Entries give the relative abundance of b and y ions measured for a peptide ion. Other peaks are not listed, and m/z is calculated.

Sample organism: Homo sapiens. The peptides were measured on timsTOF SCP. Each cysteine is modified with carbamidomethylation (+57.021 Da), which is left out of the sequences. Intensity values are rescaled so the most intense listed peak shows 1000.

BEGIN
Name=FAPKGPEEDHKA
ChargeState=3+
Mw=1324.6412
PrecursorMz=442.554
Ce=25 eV
Peak m/z | RelativeIntensity | ion
----- | ----- | -----
505.749 | 1000 | y9^2
554.275 | 936 | y10^2
598.335 | 688 | b6
413.190 | 629 | y7^2
470.236 | 564 | y4
355.209 | 414 | y3
589.794 | 409 | y11^2
825.374 | 376 | y7
599.278 | 360 | y5
882.395 | 328 | y8
300.143 | 247 | y5^2
END

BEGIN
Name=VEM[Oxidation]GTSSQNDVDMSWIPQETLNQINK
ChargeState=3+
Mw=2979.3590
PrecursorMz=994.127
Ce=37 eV
Peak m/z | RelativeIntensity | ion
----- | ----- | -----
592.817 | 1000 | y10^2
1184.627 | 448 | y10
1164.484 | 343 | b11
1073.018 | 329 | y18^2
261.156 | 321 | y2
616.341 | 311 | y5
1683.662 | 300 | b15
649.359 | 296 | y11^2
374.240 | 278 | y3
742.399 | 231 | y12^2
785.915 | 224 | y13^2
1015.996 | 213 | y17^2
1279.511 | 213 | b12
836.345 | 206 | b8
502.298 | 191 | y4
621.255 | 159 | b6
959.516 | 155 | y8
729.425 | 152 | y6
1137.047 | 123 | y19^2
1087.574 | 40 | y9
534.223 | 36 | b5
END

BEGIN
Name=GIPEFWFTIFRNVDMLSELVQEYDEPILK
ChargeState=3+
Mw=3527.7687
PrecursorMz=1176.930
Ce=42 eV
Peak m/z | RelativeIntensity | ion
----- | ----- | -----
599.376 | 1000 | y5
804.422 | 833 | b13^2
1092.035 | 602 | b18^2
470.334 | 500 | y4
714.403 | 464 | y6
1027.514 | 457 | b17^2
877.467 | 348 | y7
END